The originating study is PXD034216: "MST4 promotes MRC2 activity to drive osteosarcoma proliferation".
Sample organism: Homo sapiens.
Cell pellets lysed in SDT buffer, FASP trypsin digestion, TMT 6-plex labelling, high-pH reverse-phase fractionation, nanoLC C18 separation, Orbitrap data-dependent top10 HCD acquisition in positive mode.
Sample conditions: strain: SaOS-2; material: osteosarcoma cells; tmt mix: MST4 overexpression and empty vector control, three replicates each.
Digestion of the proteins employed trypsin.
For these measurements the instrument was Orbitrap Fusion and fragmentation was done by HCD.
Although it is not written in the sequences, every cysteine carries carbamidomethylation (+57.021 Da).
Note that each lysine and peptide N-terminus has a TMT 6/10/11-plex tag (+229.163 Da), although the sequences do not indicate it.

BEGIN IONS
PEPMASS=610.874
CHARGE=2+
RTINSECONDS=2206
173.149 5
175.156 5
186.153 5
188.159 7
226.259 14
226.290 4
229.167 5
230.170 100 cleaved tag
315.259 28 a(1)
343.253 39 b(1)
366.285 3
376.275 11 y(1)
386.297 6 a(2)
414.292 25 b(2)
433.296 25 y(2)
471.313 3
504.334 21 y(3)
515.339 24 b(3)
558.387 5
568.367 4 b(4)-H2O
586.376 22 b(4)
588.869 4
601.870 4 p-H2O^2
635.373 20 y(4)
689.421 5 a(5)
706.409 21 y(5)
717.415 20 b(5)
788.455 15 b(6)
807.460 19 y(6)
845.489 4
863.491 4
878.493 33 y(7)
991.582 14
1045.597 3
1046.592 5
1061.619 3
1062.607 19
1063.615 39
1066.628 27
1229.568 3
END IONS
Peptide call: LATAMAGK 99%
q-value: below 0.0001; Protein match: Protein SDA1 homolog (SDAD1, Q9NVU7); Residues: 614-621; Organism: Homo sapiens; Neutral mass: 1219.733 Da; Residues whose order the peaks leave open: none